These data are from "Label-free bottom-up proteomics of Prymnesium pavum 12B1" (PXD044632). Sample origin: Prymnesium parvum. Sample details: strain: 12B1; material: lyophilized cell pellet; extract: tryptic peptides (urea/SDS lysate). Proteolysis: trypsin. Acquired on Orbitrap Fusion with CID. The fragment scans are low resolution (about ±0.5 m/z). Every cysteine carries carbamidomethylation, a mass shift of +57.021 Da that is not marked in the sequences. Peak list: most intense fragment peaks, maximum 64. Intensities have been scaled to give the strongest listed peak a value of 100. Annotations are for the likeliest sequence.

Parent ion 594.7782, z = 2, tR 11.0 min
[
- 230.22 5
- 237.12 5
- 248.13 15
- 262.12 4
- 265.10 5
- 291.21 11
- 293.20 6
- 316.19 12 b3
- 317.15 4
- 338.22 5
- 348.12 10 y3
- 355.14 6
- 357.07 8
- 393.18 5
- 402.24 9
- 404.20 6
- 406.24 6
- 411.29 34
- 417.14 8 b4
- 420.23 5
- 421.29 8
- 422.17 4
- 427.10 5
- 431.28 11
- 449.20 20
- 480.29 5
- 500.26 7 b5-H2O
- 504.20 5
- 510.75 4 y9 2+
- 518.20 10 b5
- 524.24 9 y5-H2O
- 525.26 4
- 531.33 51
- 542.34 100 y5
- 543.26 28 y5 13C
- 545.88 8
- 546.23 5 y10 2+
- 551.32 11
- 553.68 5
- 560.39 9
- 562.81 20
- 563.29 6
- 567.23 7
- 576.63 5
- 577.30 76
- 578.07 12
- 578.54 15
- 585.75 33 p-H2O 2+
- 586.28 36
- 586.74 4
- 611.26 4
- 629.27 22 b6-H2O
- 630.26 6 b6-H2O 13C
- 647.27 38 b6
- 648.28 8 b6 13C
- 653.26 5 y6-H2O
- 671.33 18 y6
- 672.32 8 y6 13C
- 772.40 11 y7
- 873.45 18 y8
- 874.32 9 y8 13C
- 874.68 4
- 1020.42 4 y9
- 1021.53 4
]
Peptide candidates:
1) PAM[Oxidation]TTEPPNSK [very strong]
Elemental formula: C49H81N13O19S
Monoisotopic mass: 1187.5492 Da
Share of listed intensity explained: 44%
Bond coverage: 7 of 10
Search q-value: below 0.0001
From protein: Nitrate reductase (AB1Y20_022761, A0AB34JHZ0)
Observed mass: 1187.542 Da
Stretches of unproven order: N9-K11